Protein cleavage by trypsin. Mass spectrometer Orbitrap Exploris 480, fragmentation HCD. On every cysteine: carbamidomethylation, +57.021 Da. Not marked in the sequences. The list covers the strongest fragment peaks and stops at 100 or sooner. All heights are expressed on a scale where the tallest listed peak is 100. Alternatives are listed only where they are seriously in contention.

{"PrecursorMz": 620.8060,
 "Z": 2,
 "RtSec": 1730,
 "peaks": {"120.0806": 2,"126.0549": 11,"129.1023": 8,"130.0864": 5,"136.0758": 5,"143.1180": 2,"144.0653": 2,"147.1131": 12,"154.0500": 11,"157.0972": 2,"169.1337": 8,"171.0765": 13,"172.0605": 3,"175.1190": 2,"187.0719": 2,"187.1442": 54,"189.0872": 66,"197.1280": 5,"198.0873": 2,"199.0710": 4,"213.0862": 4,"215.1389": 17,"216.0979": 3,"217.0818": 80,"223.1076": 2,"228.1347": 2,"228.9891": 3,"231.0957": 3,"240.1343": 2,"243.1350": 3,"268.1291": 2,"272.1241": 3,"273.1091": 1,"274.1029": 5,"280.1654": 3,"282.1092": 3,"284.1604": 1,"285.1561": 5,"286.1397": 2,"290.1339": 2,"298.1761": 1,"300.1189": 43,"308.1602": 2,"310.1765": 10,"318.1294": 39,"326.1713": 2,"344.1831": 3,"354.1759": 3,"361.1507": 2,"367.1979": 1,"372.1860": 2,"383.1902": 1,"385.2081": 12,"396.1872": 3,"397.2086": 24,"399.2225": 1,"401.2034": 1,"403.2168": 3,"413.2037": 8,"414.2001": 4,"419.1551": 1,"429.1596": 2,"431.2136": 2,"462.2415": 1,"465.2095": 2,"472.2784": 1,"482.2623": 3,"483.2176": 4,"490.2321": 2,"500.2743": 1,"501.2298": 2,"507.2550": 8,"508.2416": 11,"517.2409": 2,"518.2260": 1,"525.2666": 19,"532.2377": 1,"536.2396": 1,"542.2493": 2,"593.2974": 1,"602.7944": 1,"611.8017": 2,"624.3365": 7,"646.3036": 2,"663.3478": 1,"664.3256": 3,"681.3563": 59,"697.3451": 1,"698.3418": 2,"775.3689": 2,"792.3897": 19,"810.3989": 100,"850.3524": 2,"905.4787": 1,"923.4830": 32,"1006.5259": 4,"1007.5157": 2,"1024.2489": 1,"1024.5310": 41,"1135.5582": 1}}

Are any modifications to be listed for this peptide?
No, there is none to report.

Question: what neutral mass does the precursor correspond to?
1239.597 Da; that is (m/z − 1.00728) times 2.

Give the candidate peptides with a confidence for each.
1. SETIEGVQSYK	confident, 99%

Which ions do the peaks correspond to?
147.11 = y1 +K | 310.18 = y2 +Y | 397.21 = y3 +S | 525.27 = y4 +Q | 624.34 = y5 +V | 681.36 = y6 +G | 810.40 = y7 +E | 923.48 = y8 +I | 462.24 = y8++ | 1024.53 = y9 +T | 217.08 = b2 +SE | 318.13 = b3 +T | 431.21 = b4 +I | 129.10 = y1-H2O | 130.09 = y1-NH3 | 507.26 = y4-H2O | 508.24 = y4-NH3 | 663.35 = y6-H2O | 664.33 = y6-NH3 | 792.39 = y7-H2O | 905.48 = y8-H2O | 1006.53 = y9-H2O | 1135.56 = y10-H2O | 199.07 = b2-H2O | 300.12 = b3-H2O | 413.20 = b4-H2O | 542.25 = b5-H2O | 698.34 = b7-H2O | 189.09 = a2 | 290.13 = a3 | 403.22 = a4 | 611.80 = prec-H2O++ | 157.10 = int GV | 187.07 = int EG | 187.14 = int TI-CO | 197.13 = int TI-H2O | 198.09 = int QS-H2O | 213.09 = int ET-H2O | 215.14 = int TI | 216.10 = int QS | 228.13 = int VQ | 231.10 = int ET | 243.14 = int IE | 268.13 = int EGV-H2O | 285.16 = int GVQ | 286.14 = int EGV | 326.17 = int ETI-H2O | 344.18 = int ETI | 372.19 = int GVQS | 399.22 = int IEGV | 401.20 = int TIEG | 414.20 = int EGVQ | 136.08 = Y immonium

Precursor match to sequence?
theoretical_mz=620.8064; error=-0.7 ppm.

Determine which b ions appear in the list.
b2, b3 and b4.